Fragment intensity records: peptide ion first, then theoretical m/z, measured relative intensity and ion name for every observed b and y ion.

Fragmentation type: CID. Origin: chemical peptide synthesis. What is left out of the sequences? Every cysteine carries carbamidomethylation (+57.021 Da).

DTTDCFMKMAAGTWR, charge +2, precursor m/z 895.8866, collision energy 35
318.130;2 <b_3>
361.198;5 <y_2>
433.157;6 <b_4>
462.246;6 <y_3>
500.199;3 <b_8 2+>
519.267;20 <y_4>
526.262;3 <y_9 2+>
565.719;4 <b_9 2+>
590.305;32 <y_5>
593.187;6 <b_5>
599.797;7 <y_10 2+>
601.238;4 <b_10 2+>
661.342;59 <y_6>
665.267;4 <b_12 2+>
679.812;65 <y_11 2+>
715.791;5 <b_13 2+>
737.325;20 <y_12 2+>
740.256;21 <b_6>
787.849;15 <y_13 2+>
792.382;87 <y_7>
808.831;7 <b_14 2+>
838.373;100 <y_14 2+>
871.296;18 <b_7>
920.477;45 <y_8>
999.391;6 <b_8>
1051.518;38 <y_9>
1130.432;19 <b_9>
1198.586;25 <y_10>
1201.469;14 <b_10>
1272.506;8 <b_11>
1329.527;6 <b_12>
1358.617;7 <y_11>
1430.575;2 <b_13>
1473.644;5 <y_12>
1574.691;1 <y_13>
1616.654;7 <b_14>

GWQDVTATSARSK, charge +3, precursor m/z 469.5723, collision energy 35
147.113;1 <y_1>
231.145;1 <y_4 2+>
234.145;1 <y_2>
244.108;14 <b_2>
274.661;1 <y_5 2+>
325.185;1 <y_6 2+>
360.704;1 <y_7 2+>
372.167;2 <b_3>
390.246;1 <y_3>
411.227;1 <y_8 2+>
460.762;2 <y_9 2+>
461.283;1 <y_4>
487.194;1 <b_4>
518.275;21 <y_10 2+>
548.315;1 <y_5>
582.304;100 <y_11 2+>
586.262;2 <b_5>
587.286;1 <b_11 2+>
630.802;1 <b_12 2+>
649.363;1 <y_6>
687.310;1 <b_6>
720.400;1 <y_7>
758.347;1 <b_7>
821.448;1 <y_8>
859.394;1 <b_8>
920.516;1 <y_9>
1017.464;1 <b_10>
1035.543;1 <y_10>

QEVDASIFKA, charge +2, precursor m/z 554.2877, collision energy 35
218.150;39 <y_2>
258.108;18 <b_2>
283.171;1 <y_5 2+>
318.689;1 <y_6 2+>
357.177;10 <b_3>
365.218;85 <y_3>
376.203;1 <y_7 2+>
425.737;45 <y_8 2+>
472.204;9 <b_4>
478.302;54 <y_4>
490.258;2 <y_9 2+>
509.764;52 <b_9 2+>
543.241;2 <b_5>
565.334;100 <y_5>
630.273;4 <b_6>
636.372;57 <y_6>
743.357;7 <b_7>
751.398;91 <y_7>
850.467;62 <y_8>
890.425;19 <b_8>
979.509;2 <y_9>
1018.520;1 <b_9>

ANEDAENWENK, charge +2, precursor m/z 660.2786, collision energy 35
186.087;3 <b_2>
261.156;33 <y_2>
315.130;16 <b_3>
390.198;44 <y_3>
430.157;27 <b_4>
445.704;2 <y_7 2+>
501.194;31 <b_5>
567.739;30 <y_9 2+>
576.278;59 <y_4>
624.760;23 <y_10 2+>
630.237;54 <b_6>
690.321;100 <y_5>
744.279;28 <b_7>
819.363;92 <y_6>
890.400;67 <y_7>
930.359;36 <b_8>
1005.427;89 <y_8>
1059.401;29 <b_9>
1134.470;62 <y_9>
1173.444;19 <b_10>
1248.513;1 <y_10>

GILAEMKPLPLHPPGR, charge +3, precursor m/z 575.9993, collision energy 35
165.100;1 <y_3 2+>
171.113;2 <b_2>
175.119;1 <y_1>
213.627;5 <y_4 2+>
232.140;1 <y_2>
282.156;13 <y_5 2+>
284.197;9 <b_3>
329.193;4 <y_3>
355.234;4 <b_4>
372.210;1 <b_7 2+>
387.224;16 <y_7 2+>
420.736;1 <b_8 2+>
426.246;100 <y_4>
443.767;1 <y_8 2+>
477.278;1 <b_9 2+>
484.277;4 <b_5>
492.293;22 <y_9 2+>
525.804;5 <b_10 2+>
556.340;20 <y_10 2+>
563.305;15 <y_5>
582.346;1 <b_11 2+>
615.317;6 <b_6>
621.861;31 <y_11 2+>
650.876;52 <b_12 2+>
676.389;3 <y_6>
686.382;39 <y_12 2+>
699.402;1 <b_13 2+>
743.412;2 <b_7>
773.442;9 <y_7>
776.439;1 <b_15 2+>
778.443;50 <y_14 2+>
834.985;1 <y_15 2+>
840.465;1 <b_8>
886.526;1 <y_8>
953.549;8 <b_9>
983.578;9 <y_9>
1050.602;1 <b_10>
1111.673;1 <y_10>
1163.686;19 <b_11>
1242.714;1 <y_11>
1300.745;1 <b_12>

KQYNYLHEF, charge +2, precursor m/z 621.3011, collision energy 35
257.161;2 <b_2>
273.140;1 <y_4 2+>
295.129;4 <y_2>
349.169;1 <b_5 2+>
405.711;1 <b_6 2+>
411.693;1 <y_6 2+>
420.224;3 <b_3>
432.188;30 <y_3>
474.240;61 <b_7 2+>
493.224;1 <y_7 2+>
534.267;2 <b_4>
538.762;100 <b_8 2+>
545.272;11 <y_4>
557.254;4 <y_8 2+>
697.330;6 <b_5>
708.335;8 <y_5>
810.414;39 <b_6>
822.378;9 <y_6>
947.473;37 <b_7>
985.441;27 <y_7>
1076.516;1 <b_8>
1113.500;23 <y_8>

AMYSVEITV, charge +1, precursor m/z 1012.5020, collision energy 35
332.218;1 <y_3>
366.148;1 <b_3>
453.180;1 <b_4>
461.261;2 <y_4>
552.249;7 <b_5>
560.329;2 <y_5>
647.361;3 <y_6>
681.291;36 <b_6>
794.375;100 <b_7>
810.424;5 <y_7>
895.423;82 <b_8>

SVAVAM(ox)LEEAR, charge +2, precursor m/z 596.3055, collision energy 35
175.119;2 <y_1>
187.108;10 <b_2>
246.156;11 <y_2>
258.145;25 <b_3>
357.213;19 <b_4>
375.199;27 <y_3>
382.684;2 <y_6 2+>
418.203;11 <y_7 2+>
428.250;7 <b_5>
467.737;10 <y_8 2+>
503.255;92 <y_9 2+>
504.241;27 <y_4>
552.790;2 <y_10 2+>
575.286;6 <b_6>
617.325;20 <y_5>
688.370;11 <b_7>
764.361;35 <y_6>
817.412;15 <b_8>
835.398;100 <y_7>
934.466;26 <y_8>
946.455;8 <b_9>
1005.503;34 <y_9>
1017.492;5 <b_10>

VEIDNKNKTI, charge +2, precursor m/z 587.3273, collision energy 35
229.118;34 <b_2>
233.150;13 <y_2>
302.195;1 <y_5 2+>
342.202;4 <b_3>
359.216;7 <y_6 2+>
361.245;3 <y_3>
416.730;5 <y_7 2+>
457.229;10 <b_4>
471.256;13 <b_8 2+>
473.272;55 <y_8 2+>
475.287;5 <y_4>
521.780;100 <b_9 2+>
537.793;17 <y_9 2+>
571.272;3 <b_5>
603.382;5 <y_5>
699.367;7 <b_6>
717.425;22 <y_6>
813.410;8 <b_7>
832.452;24 <y_7>
941.505;36 <b_8>
945.536;24 <y_8>
1042.553;1 <b_9>
1074.579;1 <y_9>